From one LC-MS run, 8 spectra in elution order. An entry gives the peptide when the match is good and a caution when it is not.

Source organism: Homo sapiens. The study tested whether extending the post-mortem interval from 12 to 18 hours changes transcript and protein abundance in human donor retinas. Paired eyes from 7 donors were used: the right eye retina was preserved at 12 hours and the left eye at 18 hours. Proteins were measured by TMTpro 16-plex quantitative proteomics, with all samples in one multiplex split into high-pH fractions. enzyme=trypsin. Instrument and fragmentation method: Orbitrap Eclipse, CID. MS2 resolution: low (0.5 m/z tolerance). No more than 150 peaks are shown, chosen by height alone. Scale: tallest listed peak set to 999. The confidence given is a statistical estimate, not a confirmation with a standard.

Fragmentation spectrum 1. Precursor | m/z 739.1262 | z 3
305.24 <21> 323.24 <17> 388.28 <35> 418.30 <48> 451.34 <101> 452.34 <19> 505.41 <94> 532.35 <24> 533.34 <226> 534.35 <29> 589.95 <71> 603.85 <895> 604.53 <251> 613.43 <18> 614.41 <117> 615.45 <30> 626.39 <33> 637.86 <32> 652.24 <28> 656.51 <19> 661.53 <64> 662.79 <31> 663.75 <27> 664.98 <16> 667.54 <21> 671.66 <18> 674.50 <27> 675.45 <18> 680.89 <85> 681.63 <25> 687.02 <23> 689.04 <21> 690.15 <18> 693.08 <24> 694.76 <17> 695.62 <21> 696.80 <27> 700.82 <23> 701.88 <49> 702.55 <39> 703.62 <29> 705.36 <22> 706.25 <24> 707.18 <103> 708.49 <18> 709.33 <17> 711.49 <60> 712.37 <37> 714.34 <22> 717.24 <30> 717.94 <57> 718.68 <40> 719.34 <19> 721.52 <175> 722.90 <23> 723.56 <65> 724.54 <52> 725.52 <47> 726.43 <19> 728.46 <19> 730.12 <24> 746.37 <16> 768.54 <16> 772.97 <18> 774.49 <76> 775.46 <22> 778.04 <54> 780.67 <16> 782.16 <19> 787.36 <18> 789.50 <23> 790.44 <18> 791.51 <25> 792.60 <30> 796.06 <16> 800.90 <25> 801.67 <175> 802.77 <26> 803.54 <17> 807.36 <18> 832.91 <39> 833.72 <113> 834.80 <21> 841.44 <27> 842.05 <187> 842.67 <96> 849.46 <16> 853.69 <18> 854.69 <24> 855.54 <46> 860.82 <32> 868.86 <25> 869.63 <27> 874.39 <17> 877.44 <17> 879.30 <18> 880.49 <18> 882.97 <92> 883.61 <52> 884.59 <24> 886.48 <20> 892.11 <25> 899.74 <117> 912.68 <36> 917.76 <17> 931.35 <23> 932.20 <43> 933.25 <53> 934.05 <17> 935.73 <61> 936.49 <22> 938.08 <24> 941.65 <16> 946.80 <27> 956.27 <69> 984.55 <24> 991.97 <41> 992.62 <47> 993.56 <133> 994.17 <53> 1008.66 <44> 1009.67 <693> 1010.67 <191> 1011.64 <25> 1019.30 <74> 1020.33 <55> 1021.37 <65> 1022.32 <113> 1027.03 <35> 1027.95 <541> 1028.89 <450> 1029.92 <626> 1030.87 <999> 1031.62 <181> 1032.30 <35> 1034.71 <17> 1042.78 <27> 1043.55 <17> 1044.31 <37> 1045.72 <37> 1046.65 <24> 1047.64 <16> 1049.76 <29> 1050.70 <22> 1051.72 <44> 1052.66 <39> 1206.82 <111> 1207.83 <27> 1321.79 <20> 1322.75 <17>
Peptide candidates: {"[+304.2071]-LN[+0.9840]QLK[+304.2071]PGLQYK[+304.2071]": "strong"}
Organism: Homo sapiens
Marked peaks: 603.85: b5^2+, 1009.67: y6, 533.34: b2, 1010.67: y6 isotope, 842.05: y9^2+, 801.67: b9^2+, 721.52: y7^2+, 899.74: y10^2+, 614.41: y2, 833.72: y9-NH3^2+, 1206.82: b5, 451.34: y1, 505.41: y6^2+ or a2, 882.97: b10^2+, 680.89: b7^2+, 774.49: b4, 778.04: y8^2+, 418.30: b1, 855.54: y4, 615.45: y2 isotope, 534.35: b2 isotope, 1207.83: b5 isotope, 775.46: b4 isotope, 452.34: y1 isotope

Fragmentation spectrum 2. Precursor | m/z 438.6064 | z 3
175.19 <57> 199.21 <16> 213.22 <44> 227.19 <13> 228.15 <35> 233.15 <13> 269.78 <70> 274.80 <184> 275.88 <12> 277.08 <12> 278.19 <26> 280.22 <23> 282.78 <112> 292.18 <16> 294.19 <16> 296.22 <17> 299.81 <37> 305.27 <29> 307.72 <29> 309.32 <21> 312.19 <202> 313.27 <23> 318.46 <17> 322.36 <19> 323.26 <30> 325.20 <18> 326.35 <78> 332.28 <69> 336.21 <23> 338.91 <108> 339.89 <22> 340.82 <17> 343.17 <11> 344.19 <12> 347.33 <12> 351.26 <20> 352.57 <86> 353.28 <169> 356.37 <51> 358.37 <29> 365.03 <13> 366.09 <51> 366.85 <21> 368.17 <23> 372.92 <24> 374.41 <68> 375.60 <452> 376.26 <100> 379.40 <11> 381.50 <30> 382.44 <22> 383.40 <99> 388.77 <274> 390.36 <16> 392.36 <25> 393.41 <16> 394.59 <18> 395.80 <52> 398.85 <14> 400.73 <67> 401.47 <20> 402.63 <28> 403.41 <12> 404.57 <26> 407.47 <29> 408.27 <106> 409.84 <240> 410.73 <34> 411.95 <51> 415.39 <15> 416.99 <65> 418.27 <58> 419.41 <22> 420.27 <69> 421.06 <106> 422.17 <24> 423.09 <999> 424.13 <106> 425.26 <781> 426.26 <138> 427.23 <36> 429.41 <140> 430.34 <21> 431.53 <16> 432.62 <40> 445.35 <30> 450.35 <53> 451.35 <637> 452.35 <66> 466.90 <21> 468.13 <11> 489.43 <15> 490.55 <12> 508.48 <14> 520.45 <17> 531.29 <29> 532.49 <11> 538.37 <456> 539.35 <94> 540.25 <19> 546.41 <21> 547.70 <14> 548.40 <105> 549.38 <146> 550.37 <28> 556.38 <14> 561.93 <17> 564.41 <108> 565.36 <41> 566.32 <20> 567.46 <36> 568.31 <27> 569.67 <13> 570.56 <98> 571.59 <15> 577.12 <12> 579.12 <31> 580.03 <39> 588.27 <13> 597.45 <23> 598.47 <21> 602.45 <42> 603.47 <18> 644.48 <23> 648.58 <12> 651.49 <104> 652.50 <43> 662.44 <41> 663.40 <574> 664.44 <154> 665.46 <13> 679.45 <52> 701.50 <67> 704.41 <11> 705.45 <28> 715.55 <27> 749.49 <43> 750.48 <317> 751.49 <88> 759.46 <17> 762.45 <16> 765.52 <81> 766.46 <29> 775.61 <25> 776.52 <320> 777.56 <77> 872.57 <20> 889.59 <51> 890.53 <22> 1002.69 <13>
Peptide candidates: {"[+304.2071]-MLNLLIHR": "very strong"}
Organism: Homo sapiens
Termini: one end was not made by the enzyme
Marked peaks: 425.26: y3, 663.40: b3, 538.37: y4, 776.52: b4, 388.77: b4^2+, 312.19: y2, 664.44: b3 isotope, 549.38: b2, 426.26: y3 isotope, 408.27: a1 or y3-NH3, 651.49: y5, 383.40: y6^2+, 570.56: b7^2+, 539.35: y4 isotope, 765.52: y6, 777.56: b4 isotope, 175.19: y1, 889.59: b5, 652.50: y5 isotope, 766.46: y6 isotope, 550.37: b2 isotope, 890.53: b5 isotope

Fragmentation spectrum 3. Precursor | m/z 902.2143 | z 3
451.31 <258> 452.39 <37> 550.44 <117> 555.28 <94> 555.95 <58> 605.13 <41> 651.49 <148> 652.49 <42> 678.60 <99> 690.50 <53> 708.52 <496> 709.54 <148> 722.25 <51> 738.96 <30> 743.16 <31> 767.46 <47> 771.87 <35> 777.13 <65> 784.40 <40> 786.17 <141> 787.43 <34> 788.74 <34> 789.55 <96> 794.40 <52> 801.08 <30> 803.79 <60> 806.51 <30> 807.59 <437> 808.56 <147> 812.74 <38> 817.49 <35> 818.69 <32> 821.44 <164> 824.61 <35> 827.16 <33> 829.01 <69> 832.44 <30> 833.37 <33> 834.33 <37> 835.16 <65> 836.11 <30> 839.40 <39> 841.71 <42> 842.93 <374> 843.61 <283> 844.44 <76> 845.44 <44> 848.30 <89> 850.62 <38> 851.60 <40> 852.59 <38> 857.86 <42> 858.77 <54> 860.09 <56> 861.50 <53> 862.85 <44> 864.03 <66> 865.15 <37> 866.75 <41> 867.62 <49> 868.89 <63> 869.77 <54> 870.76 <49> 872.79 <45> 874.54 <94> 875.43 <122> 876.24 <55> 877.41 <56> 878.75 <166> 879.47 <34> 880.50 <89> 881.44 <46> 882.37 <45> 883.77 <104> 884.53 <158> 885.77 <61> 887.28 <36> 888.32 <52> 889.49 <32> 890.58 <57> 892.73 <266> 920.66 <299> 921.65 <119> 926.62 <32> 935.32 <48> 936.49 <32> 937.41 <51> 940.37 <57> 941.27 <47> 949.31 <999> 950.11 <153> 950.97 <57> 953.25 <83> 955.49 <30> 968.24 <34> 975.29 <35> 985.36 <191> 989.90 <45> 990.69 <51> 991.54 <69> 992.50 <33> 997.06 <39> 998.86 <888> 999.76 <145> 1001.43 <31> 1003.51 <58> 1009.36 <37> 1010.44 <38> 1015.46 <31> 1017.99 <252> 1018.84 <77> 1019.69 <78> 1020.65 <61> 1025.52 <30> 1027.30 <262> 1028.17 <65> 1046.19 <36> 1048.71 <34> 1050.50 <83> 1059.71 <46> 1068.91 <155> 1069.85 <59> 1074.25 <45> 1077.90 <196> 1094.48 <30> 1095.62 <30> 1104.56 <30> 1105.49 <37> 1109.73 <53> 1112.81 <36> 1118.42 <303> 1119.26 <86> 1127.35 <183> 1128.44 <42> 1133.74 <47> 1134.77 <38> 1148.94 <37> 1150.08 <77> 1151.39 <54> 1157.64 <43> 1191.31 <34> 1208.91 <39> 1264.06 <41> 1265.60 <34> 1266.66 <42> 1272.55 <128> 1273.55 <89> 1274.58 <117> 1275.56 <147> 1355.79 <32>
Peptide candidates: {"[+304.2071]-K[+304.2071]LGSDVFSQNVIVGTVK[+304.2071] selected as M+1": "very strong"}
Organism: Homo sapiens
Marked peaks: 949.31: b12^2+, 998.86: b13^2+, 708.52: y4, 807.59: y5, 842.93: b10^2+, 1118.42: b16-H2O^2+, 920.66: y6, 892.73: b11^2+, 1027.30: b14^2+, 451.31: y1, 1077.90: b15^2+, 1127.35: b16^2+, 1068.91: b15-H2O^2+, 651.49: y3, 808.56: y5 isotope, 786.17: b9^2+, 921.65: y6 isotope, 550.44: y2, 883.77: b11-H2O^2+, 678.60: b7^2+, 1019.69: y7, 1020.65: y7 isotope, 1109.73: b5, 1133.74: y8, 652.49: y3 isotope, 850.62: b2, 1134.77: y8 isotope, 452.39: y1 isotope, 1355.79: b7

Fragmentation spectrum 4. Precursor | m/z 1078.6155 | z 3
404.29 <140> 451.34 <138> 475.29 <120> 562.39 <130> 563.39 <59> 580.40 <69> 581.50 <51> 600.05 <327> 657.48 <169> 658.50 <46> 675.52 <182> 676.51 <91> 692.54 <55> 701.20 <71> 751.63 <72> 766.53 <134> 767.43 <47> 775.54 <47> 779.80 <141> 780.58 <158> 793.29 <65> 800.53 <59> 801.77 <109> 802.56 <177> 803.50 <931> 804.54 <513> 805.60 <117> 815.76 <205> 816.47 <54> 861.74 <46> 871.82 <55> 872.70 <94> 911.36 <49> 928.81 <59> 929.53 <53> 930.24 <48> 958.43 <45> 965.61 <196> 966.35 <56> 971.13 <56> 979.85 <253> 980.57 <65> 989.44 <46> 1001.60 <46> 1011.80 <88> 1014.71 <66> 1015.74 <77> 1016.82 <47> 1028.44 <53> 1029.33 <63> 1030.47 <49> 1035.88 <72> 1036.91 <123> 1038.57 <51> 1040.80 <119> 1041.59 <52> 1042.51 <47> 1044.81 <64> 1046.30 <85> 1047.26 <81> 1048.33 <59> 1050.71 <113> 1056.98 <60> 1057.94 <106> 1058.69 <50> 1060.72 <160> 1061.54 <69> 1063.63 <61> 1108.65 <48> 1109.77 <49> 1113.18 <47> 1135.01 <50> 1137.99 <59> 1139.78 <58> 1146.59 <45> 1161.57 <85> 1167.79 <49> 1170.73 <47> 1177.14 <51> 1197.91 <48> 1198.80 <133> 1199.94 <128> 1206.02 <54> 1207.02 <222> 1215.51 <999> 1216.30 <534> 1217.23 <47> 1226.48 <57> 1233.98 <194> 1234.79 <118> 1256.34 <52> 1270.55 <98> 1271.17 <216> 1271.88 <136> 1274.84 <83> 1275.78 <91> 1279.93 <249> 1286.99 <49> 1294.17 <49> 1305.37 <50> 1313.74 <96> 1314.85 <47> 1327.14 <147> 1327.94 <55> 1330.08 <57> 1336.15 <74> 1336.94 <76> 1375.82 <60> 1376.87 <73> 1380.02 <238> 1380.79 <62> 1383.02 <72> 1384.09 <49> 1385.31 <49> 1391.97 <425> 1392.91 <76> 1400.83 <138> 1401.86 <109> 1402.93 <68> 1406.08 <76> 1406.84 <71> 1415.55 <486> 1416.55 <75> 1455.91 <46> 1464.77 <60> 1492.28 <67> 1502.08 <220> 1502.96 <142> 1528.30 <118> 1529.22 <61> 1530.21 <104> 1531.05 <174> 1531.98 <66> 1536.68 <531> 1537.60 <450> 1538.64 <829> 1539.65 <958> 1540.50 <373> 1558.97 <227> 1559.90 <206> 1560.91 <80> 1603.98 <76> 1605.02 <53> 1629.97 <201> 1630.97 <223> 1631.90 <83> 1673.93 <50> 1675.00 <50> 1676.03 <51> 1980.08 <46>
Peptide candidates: {"[+304.2071]-VASIQPGGFLTNIAGTSDK[+304.2071]WEK[+304.2071] selected as M+2": "moderate", "[+304.2071]-VASIQPGGFLTN[+0.9840]IAGTSDK[+304.2071]WEK[+304.2071] selected as M+1": "very weak", "[+304.2071]-VASIQ[+0.9840]PGGFLTNIAGTSDK[+304.2071]WEK[+304.2071] selected as M+1": "very weak"}
Organism: Homo sapiens
Marked peaks, assuming the first: 1215.51: y17^2+, 803.50: b5, 804.54: b5 isotope, 600.05: y4^2+, 979.85: y12^2+, 1558.97: y8, 1630.97: y9 isotope, 1502.08: y7, 1559.90: y8 isotope, 815.76: y9^2+, 1629.97: y9, 1233.98: b19^2+, 675.52: b4, 657.48: b4-H2O or y5^2+, 1327.14: b20^2+ or y19-H2O^2+, 1502.96: y7 isotope, 404.29: b1, 451.34: y1, 1400.83: y6, 766.53: y3, 1198.80: y4, 562.39: b3, 1199.94: y4 isotope, 475.29: b2, 1401.86: y6 isotope, 1313.74: y5, 676.51: b4 isotope, 1161.57: b9, 1274.84: b10, 580.40: y2, 1014.71: b8, 1375.82: b11, 1675.00: b14 isotope, 1673.93: b14, 1109.77: y14^2+, 1314.85: y5 isotope, 767.43: y3 isotope

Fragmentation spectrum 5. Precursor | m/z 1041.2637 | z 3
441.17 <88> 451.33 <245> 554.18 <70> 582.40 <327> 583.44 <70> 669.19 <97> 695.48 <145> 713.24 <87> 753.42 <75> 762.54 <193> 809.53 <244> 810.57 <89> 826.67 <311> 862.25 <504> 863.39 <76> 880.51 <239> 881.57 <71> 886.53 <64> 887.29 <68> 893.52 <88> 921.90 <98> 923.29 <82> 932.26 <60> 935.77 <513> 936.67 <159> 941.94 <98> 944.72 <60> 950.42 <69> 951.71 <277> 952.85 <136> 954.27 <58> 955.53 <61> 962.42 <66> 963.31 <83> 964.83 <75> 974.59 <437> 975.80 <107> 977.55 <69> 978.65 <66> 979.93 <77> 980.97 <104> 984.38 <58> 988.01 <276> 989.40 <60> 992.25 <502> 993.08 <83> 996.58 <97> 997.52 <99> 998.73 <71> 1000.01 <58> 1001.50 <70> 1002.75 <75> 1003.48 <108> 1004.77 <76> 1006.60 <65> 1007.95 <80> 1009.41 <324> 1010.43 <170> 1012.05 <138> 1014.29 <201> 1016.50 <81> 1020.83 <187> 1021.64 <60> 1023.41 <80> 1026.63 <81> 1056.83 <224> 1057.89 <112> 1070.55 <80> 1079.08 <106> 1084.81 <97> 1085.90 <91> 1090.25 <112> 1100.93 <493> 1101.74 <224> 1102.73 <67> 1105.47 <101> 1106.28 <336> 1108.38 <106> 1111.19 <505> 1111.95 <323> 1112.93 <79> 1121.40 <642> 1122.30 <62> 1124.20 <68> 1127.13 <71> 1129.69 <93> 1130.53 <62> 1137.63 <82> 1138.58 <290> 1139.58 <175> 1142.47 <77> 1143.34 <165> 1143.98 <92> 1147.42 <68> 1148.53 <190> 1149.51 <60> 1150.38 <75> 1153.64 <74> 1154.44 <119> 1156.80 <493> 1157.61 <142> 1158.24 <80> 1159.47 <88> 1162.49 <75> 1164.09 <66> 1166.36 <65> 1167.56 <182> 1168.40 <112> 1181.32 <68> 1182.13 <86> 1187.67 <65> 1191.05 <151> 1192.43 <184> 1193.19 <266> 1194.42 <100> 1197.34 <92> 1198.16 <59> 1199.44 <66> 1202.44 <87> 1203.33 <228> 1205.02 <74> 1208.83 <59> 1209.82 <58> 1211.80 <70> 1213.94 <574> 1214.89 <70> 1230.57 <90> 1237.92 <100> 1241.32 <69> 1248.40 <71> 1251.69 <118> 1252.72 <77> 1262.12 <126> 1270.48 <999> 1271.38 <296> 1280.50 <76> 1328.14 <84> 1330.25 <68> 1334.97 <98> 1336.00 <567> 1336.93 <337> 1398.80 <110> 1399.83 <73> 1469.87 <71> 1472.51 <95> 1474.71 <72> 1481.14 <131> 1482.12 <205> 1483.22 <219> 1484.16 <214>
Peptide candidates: {"[+304.2071]-TLK[+304.2071]PGTMSVQAFLEEANLMK[+304.2071] selected as M+1": "very strong"}
Organism: Homo sapiens
Marked peaks: 1270.48: b18^2+, 1121.40: b15^2+, 1213.94: b17^2+, 1336.00: b19^2+, 935.77: b12^2+, 862.25: b11^2+, 992.25: b13^2+, 1156.80: b16^2+, 582.40: y2, 1009.41: y6, 826.67: b10^2+, 1138.58: y7, 951.71: b3, 451.33: y1, 809.53: y4, 880.51: y5, 1056.83: b14^2+, 762.54: b9^2+, 1139.58: y7 isotope, 1010.43: y6 isotope, 695.48: y3, 952.85: b3 isotope, 1251.69: y8, 1398.80: y9, 810.57: y4 isotope, 1252.72: y8 isotope, 1399.83: y9 isotope, 1469.87: y10, 881.57: y5 isotope, 583.44: y2 isotope

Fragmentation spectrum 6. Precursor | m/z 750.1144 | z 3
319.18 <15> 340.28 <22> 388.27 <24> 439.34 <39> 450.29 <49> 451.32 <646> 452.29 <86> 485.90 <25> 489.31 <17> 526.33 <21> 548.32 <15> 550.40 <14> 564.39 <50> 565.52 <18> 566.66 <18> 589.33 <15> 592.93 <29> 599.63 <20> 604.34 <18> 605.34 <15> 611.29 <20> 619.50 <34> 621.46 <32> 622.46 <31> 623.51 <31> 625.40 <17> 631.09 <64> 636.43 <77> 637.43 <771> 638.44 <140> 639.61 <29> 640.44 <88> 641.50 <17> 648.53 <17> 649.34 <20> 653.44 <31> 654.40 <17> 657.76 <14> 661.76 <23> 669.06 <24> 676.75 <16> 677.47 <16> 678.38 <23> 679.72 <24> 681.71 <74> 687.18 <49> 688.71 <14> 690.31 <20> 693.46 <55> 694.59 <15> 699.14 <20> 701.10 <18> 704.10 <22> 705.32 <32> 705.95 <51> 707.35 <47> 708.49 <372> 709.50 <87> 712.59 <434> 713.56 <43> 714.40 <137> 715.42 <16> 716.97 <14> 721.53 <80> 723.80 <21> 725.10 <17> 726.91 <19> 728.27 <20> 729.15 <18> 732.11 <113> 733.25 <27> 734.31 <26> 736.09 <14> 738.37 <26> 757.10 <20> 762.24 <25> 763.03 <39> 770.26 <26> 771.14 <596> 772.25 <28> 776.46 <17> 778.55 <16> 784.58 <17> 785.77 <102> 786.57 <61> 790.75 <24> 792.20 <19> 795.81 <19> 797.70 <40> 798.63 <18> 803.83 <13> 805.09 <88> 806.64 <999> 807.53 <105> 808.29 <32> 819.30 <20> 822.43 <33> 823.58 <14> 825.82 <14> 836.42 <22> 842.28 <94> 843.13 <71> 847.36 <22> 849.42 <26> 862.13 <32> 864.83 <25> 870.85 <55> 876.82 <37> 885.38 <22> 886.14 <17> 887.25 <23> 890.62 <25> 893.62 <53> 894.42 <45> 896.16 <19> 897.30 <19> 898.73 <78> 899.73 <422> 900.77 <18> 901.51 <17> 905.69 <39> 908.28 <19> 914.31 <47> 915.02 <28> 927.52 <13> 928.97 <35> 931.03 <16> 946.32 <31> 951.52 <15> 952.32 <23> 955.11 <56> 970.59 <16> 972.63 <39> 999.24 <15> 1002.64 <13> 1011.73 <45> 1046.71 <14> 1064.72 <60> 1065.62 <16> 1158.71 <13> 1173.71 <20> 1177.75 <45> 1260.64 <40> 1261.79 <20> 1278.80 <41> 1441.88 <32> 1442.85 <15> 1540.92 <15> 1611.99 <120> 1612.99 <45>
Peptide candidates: {"LLIVSNPVDILTYVAWK[+304.2071]": "very strong"}
Marked peaks: 806.64: b15^2+, 637.43: y2, 451.32: y1, 771.14: b14^2+, 712.59: b13-H2O^2+, 899.73: b16^2+, 708.49: y3, 638.44: y2 isotope, 1611.99: b15, 807.53: y4, 805.09: y11^2+, 640.44: b6, 452.29: y1 isotope, 721.53: b13^2+, 1064.72: b10, 955.11: y14^2+, 1011.73: y15^2+, 1177.75: b11, 1612.99: b15 isotope, 1278.80: b12, 905.69: y13^2+, 439.34: b4, 1441.88: b13, 862.13: y12^2+, 592.93: y7^2+, 340.28: b3, 526.33: b5, 641.50: b6 isotope, 1065.62: b10 isotope, 1442.85: b13 isotope

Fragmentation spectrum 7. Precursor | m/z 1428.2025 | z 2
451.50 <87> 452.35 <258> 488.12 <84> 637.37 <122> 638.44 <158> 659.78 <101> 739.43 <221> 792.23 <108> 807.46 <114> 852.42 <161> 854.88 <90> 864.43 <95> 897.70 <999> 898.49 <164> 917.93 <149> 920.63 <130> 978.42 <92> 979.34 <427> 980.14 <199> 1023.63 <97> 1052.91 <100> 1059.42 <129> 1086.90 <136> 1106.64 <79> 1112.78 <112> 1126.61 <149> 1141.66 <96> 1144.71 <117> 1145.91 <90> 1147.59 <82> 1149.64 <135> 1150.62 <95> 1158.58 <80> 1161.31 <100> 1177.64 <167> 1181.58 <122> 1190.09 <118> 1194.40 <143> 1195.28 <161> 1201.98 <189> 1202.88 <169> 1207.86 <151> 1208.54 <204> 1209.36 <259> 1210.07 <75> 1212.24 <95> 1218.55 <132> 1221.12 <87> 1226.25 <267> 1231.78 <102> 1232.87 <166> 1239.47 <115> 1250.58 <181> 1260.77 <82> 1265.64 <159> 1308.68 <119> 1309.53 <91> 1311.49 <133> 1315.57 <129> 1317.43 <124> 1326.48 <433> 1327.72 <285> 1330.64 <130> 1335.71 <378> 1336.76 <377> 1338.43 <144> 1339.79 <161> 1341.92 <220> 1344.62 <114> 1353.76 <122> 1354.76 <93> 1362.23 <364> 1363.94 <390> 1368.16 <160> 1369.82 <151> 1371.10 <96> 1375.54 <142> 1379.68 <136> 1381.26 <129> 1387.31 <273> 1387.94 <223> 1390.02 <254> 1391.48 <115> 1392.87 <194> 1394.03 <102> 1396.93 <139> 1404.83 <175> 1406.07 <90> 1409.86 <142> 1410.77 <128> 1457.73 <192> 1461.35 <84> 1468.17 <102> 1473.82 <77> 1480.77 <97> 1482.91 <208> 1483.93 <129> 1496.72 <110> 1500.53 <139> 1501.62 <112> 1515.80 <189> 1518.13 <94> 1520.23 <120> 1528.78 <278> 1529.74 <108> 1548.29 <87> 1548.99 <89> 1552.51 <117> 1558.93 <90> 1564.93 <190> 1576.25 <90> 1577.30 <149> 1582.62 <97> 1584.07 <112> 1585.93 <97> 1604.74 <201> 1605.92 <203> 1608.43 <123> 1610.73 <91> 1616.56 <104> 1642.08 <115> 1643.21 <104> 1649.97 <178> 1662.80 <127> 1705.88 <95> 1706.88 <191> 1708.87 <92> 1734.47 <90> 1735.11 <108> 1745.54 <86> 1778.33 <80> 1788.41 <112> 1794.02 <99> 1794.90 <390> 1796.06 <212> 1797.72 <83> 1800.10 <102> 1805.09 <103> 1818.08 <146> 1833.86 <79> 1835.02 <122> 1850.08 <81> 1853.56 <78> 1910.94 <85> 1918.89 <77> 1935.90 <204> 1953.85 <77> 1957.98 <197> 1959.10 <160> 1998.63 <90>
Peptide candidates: {"[+304.2071]-FPEELTQTFMSC[+57.0215]NLITGMFQR selected as M+1": "strong"}
Organism: Homo sapiens
Marked peaks: 1326.48: y11, 1528.78: b10, 452.35: b1, 739.43: y6, 1605.92: y13 isotope, 1604.74: y13, 1457.73: y12, 1250.58: b8, 852.42: y7, 638.44: y5, 1369.82: a9, 1379.68: b9-H2O, 1149.64: b7, 920.63: b5, 1239.47: y10, 807.46: b4, 1529.74: b10 isotope, 1150.62: b7 isotope, 1705.88: y14, 1833.86: y15

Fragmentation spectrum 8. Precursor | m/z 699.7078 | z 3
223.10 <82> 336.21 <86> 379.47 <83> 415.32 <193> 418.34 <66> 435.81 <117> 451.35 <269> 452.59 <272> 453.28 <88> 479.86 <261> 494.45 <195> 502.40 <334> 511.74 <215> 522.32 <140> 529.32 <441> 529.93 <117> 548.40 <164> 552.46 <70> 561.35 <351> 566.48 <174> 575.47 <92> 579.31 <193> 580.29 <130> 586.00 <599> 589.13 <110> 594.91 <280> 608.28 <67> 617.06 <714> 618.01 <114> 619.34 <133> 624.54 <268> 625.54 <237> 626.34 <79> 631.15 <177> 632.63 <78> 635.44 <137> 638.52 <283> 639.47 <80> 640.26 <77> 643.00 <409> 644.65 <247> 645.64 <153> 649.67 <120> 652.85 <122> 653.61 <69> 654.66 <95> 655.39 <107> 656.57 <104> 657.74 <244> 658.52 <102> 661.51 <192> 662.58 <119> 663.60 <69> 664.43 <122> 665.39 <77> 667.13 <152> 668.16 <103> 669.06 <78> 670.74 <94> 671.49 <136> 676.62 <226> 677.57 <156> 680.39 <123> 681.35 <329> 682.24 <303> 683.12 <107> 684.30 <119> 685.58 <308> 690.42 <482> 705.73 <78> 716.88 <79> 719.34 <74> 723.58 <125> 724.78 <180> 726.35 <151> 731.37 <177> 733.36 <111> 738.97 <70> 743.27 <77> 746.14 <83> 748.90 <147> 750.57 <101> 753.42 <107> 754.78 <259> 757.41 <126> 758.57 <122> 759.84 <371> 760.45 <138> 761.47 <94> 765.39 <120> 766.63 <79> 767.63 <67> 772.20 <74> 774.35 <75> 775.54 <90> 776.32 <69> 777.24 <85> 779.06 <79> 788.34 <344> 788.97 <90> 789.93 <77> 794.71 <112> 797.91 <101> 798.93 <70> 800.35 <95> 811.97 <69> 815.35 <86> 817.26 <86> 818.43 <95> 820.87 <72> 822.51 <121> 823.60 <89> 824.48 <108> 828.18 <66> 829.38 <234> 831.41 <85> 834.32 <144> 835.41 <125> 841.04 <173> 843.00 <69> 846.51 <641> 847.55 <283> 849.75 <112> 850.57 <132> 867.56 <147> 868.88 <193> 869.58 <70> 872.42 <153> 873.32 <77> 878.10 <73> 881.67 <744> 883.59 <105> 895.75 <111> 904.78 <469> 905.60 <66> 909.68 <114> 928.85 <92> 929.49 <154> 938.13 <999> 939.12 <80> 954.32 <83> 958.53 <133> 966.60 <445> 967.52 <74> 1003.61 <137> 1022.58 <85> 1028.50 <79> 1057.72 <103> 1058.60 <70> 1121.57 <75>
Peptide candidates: {"[+304.2071]-LTAASVGVQGSGWGWLGF": "strong"}
Organism: Homo sapiens
Termini: one end was not made by the enzyme
Marked peaks: 938.13: b16^2+, 881.67: b15^2+, 586.00: b10-H2O^2+, 904.78: b7, 966.60: y9 or b17^2+, 759.84: b13^2+, 561.35: y5-H2O, 788.34: b14^2+, 638.52: b11^2+, 579.31: y5, 661.51: b4, 566.48: b9^2+, 667.13: b12^2+, 522.32: y4, 1003.61: b8, 822.51: y7, 765.39: y6, 909.68: y8, 336.21: y3, 223.10: y2, 905.60: b7 isotope, 418.34: b1